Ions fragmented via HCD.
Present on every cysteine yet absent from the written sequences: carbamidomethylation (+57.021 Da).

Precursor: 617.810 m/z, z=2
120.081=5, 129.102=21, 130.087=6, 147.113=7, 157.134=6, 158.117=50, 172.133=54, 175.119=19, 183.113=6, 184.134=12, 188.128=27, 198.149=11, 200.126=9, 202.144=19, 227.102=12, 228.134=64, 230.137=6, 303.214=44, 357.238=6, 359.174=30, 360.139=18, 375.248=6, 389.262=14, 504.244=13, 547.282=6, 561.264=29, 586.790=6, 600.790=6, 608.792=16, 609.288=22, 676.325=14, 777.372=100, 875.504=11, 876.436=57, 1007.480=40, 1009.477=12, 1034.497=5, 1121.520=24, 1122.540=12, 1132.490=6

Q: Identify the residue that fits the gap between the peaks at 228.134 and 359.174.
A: Peak-to-peak difference 131.040; matches methionine (M), residue mass 131.040.

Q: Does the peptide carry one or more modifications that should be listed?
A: No.

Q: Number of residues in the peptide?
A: It has 10 residues.

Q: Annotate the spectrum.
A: y1 +R 175.119, y2 +K 303.214, y4 +ED 547.282, y5 +E 676.325, y6 +T 777.372, y7 +V 876.436, y8 +M 1007.480, y8 2+ 504.244, y9 +N 1121.520, y9 2+ 561.264, b2 +IN 228.134, b3 +M 359.174, precursor-NH3 2+ 609.288, internal TEE 360.139

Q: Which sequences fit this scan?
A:
1) INMVTEEDKR (confident, 99%)

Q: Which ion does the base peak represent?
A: The m/z 777.372 peak is y6, meaning the last 6 residues (TEEDKR), charge 1+.

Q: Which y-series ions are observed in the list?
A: y1, y2, y4, y5, y6, y7, y8 and y9.